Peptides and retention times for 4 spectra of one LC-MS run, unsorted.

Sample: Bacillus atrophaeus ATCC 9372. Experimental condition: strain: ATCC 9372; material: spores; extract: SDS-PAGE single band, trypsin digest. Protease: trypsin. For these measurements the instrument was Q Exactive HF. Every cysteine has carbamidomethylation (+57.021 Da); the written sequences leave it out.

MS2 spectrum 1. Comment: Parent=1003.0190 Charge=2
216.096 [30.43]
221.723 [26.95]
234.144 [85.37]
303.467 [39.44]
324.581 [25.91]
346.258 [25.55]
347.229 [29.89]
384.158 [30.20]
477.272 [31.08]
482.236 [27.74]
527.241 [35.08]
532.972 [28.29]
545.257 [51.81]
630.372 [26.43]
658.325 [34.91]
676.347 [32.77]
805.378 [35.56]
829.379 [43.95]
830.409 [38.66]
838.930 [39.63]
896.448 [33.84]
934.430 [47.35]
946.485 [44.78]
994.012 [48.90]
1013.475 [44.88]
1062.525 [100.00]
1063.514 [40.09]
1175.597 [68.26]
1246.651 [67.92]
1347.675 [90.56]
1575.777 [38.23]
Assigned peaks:
int(TN)	216.10
y2+	234.14
y3+	347.23
b5-H2O+	527.24
b5+	545.26
b6+	658.33
y6+	676.35
y7+	805.38
b8+	830.41
y15++	838.93
y8+	934.43
y17++	946.49
precursor-H2O++	994.01
y9+	1062.53
y10+	1175.60
y11+	1246.65
y12+	1347.68
y14+	1575.78
Assignment: LTNTDITALKEEAEELSK (99%)
RT: 101.6 min

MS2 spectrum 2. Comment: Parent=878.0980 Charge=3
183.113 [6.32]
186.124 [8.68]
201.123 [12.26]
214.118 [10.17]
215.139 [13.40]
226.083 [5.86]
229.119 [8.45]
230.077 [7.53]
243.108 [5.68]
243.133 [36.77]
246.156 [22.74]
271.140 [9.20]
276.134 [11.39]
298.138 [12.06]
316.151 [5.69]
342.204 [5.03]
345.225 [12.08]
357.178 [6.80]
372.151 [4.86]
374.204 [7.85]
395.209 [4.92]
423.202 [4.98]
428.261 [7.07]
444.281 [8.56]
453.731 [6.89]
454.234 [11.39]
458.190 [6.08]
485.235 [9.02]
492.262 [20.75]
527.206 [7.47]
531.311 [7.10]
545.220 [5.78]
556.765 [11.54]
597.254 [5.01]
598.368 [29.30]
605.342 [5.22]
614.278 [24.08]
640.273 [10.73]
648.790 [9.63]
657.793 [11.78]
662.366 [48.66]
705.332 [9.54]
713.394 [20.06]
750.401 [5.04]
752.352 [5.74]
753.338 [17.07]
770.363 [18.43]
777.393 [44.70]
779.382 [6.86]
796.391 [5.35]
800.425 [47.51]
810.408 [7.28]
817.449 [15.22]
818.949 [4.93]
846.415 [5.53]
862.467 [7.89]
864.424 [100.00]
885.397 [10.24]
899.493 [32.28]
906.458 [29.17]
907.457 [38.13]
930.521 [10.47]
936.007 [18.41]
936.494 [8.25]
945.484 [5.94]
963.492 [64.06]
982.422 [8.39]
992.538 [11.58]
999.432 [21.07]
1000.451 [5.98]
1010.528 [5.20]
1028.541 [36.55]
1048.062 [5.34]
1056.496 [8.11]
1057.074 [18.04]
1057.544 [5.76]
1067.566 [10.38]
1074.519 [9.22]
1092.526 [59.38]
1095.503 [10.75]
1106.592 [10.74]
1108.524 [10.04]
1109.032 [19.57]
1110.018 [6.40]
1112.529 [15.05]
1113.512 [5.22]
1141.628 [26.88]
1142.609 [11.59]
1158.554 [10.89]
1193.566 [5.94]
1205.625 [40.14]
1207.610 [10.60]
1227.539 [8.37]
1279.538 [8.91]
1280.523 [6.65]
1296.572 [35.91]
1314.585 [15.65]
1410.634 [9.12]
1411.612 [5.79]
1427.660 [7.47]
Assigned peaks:
int(SI-H2O)	183.11
int(SI)	201.12
a2+	215.14
int(ID)	229.12
int(DN)	230.08
int(NQ)	243.11
b2+	243.13
y2+	246.16
int(IDS-H2O)	298.14
int(IDS)	316.15
int(LEV)	342.20
y3+	345.23
b3+	357.18
int(ENQ)	372.15
y4-CH4SO+	428.26
int(DNID)	458.19
b4+	485.24
y4+	492.26
b5-NH3+	597.25
y6-CH4SO+	598.37
y5+	605.34
b5+	614.28
y6+	662.37
y7-CH4SO+	713.39
b7-H2O+	752.35
b7-NH3+	753.34
b7+	770.36
y7+	777.39
y8-CH4SO+	800.43
y8-H2O+	846.42
y8+	864.42
b8+	885.40
y9-CH4SO+	899.49
y9-H2O+	945.48
y9+	963.49
b9-NH3+	982.42
b9+	999.43
y10-CH4SO+	1028.54
y20++	1074.52
y10+	1092.53
b10-NH3+	1095.50
b10+	1112.53
y11-CH4SO+	1141.63
y11+	1205.63
b11+	1227.54
b12-H2O+	1296.57
b12+	1314.59
b13-NH3+	1410.63
b13+	1427.66
Assignment: IENQEGVDNIDSILEVSDGLM(+15.99)VAR (99%)
RT: 115.2 min

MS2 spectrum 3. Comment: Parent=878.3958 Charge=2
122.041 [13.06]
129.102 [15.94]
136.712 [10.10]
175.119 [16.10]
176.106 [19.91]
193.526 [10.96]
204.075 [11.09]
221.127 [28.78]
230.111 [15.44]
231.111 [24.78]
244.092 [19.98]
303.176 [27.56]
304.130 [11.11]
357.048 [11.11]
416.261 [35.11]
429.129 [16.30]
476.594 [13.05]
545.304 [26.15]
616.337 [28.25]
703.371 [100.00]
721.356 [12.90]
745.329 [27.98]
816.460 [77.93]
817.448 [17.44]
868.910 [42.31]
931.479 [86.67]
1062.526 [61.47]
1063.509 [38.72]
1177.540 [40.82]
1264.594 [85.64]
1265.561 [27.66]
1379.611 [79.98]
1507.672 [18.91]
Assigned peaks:
y1+	175.12
a2+	221.13
int(TQ)	230.11
b2-H2O+	231.11
int(QD)	244.09
y2+	303.18
y3+	416.26
y4+	545.30
y5+	616.34
y6+	703.37
y13-H2O++	745.33
y7+	816.46
y8+	931.48
y9+	1062.53
y10+	1177.54
y11+	1264.59
y12+	1379.61
y13+	1507.67
Assignment: FTQDSDMDLSAEIQR (99%)
RT: 83.8 min

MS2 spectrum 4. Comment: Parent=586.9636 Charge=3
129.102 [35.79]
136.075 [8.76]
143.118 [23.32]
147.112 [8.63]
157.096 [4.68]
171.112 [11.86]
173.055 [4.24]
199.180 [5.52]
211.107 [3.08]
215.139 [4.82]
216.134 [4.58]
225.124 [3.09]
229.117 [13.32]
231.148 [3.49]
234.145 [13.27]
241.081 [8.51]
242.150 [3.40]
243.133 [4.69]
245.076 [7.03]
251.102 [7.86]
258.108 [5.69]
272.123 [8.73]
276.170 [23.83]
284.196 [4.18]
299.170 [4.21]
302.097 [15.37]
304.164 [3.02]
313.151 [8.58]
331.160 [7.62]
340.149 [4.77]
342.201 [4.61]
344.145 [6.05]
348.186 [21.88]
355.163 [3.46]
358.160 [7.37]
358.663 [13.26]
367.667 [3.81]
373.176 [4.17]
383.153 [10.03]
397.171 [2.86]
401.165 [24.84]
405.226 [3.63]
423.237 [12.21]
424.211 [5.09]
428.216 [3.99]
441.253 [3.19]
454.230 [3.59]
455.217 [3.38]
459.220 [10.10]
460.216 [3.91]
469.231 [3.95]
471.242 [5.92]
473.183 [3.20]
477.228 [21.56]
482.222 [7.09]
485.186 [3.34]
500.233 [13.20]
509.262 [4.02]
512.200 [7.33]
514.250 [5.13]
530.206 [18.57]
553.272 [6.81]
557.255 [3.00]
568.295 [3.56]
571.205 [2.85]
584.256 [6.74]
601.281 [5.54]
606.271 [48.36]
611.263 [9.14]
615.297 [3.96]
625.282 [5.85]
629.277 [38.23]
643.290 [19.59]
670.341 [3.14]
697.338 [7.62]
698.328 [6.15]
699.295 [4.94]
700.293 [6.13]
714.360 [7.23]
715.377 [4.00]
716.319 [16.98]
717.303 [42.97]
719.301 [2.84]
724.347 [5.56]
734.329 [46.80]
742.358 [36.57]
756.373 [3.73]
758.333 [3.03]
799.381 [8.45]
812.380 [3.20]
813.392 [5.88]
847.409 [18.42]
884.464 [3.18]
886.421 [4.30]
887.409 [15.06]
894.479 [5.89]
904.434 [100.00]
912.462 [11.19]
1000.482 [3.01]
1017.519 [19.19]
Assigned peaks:
a2+	129.10
int(IG-CO)	143.12
y1+	147.11
b2+	157.10
int(IG)	171.11
int(GD)	173.06
int(EV-H2O)	211.11
int(EI-CO)	215.14
y2-H2O+	216.13
int(EI-H2O)	225.12
int(EV)	229.12
y2+	234.15
int(LQ)	242.15
int(EI)	243.13
int(DE)	245.08
int(QE)	258.11
b3+	272.12
int(IIG)	284.20
int(GLQ)	299.17
int(GDE)	302.10
y3-NH3+	331.16
int(EVE-H2O)	340.15
int(VEI)	342.20
int(DEV)	344.15
y3+	348.19
int(EVE)	358.16
y6-H2O++	358.66
y6++	367.67
b4-H2O+	383.15
b4+	401.17
y7++	424.21
y4-H2O+	459.22
int(EVEI)	471.24
int(DEVE)	473.18
y4+	477.23
b5-H2O+	482.22
b5+	500.23
y9++	509.26
a6+	601.28
y5+	606.27
b6-H2O+	611.26
b6+	629.28
a7+	714.36
y6-H2O+	716.32
y6-NH3+	717.30
b7-H2O+	724.35
y6+	734.33
b7+	742.36
y7+	847.41
a9+	884.46
y8-H2O+	886.42
y8-NH3+	887.41
y8+	904.43
b9+	912.46
y9-NH3+	1000.48
y9+	1017.52
Assignment: VGDEVEIIGLQEENSK (99%)
RT: 90.0 min